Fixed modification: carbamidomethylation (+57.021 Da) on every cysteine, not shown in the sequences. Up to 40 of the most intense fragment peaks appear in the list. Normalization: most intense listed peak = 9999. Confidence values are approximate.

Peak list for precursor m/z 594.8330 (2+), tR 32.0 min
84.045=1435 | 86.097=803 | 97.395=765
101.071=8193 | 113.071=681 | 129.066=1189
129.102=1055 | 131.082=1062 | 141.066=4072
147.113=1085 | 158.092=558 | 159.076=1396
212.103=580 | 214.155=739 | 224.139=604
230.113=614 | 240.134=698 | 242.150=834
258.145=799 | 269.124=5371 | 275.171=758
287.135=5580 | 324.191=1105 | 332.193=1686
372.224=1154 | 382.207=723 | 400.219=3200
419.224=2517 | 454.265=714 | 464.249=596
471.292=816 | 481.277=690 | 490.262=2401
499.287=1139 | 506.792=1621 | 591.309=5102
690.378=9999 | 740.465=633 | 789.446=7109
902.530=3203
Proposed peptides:
#1 GTQLVVTASGQK	99%
Modifications: none
Elemental formula: C50H89N15O18
Mass error: +0.4 ppm
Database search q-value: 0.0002
Observed mass: 1187.651 Da
Order not shown by the fragments: G1-T2
Ion assignments: 84.05 is immonium Q-NH3, 86.10 is immonium L/I, 101.07 is immonium Q, 129.10 is y1-H2O, 131.08 is a2, 141.07 is b2-H2O, 147.11 is y1, 159.08 is b2, 212.10 is TQ-H2O internal, 214.16 is QL-CO internal, 230.11 is TQ internal, 242.15 is QL internal, 258.15 is y2-NH3, 269.12 is b3-H2O, 275.17 is y2, 287.14 is b3, 332.19 is y3, 372.22 is a4, 382.21 is b4-H2O, 400.22 is b4, 419.22 is y4, 471.29 is a5, 481.28 is b5-H2O, 490.26 is y5, 499.29 is b5, 506.79 is y10-H2O²⁺, 591.31 is y6, 690.38 is y7, 789.45 is y8, 902.53 is y9

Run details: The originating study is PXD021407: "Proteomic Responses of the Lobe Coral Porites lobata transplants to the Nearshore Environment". The sample originates from Porites lobata. Sample conditions: material: coral fragment; extract: host S9 post-mitochondrial protein fraction, tryptic digest. Proteolysis was carried out with trypsin. The instrument in this experiment was Q Exactive; ions were fragmented by HCD.